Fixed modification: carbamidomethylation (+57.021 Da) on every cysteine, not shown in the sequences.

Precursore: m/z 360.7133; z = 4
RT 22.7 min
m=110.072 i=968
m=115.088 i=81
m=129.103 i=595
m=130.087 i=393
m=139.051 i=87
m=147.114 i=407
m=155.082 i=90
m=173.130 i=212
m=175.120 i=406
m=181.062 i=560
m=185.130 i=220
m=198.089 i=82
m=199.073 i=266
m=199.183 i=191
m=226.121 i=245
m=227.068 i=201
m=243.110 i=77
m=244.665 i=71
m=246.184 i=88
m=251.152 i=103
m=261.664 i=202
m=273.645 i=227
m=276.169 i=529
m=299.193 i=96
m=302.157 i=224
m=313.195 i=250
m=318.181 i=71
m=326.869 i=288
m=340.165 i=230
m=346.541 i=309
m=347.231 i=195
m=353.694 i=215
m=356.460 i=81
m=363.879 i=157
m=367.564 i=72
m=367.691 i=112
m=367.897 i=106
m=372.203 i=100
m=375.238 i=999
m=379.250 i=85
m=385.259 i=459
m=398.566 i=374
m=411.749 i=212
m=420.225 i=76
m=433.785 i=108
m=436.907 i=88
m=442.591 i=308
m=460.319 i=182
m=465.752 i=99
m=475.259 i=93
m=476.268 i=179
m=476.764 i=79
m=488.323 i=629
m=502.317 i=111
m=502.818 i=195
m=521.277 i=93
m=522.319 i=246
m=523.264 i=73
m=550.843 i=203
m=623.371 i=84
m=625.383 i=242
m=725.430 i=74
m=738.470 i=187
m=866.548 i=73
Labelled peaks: 175.12 [y1 +R], 276.17 [y2 +T], 375.24 [y3 +V], 488.32 [y4 +I], 244.67 [y4++], 625.38 [y5 +H], 313.20 [y5++], 738.47 [y6 +L], 433.79 [y7++ +K], 502.32 [y8++ +H], 550.84 [y9++ +P], 367.56 [y9+++], 226.12 [b2 +PQ], 340.17 [b3 +N], 476.76 [b8++], 318.18 [b8+++], 356.46 [p-NH3++++], 379.25 [int(HKL)], 110.07 [immonium H]
Match: PQNPHKLHIVTR
Estimated probability: 99%
Elemental formula: C64H106N22O16; Theoretical neutral mass: 1438.8157 Da; Mass error: +5.8 ppm; Species: Homo sapiens; Precursor neutral mass: 1438.824 Da

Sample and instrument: Organism of origin: Homo sapiens. Peptide fragmentation: HCD.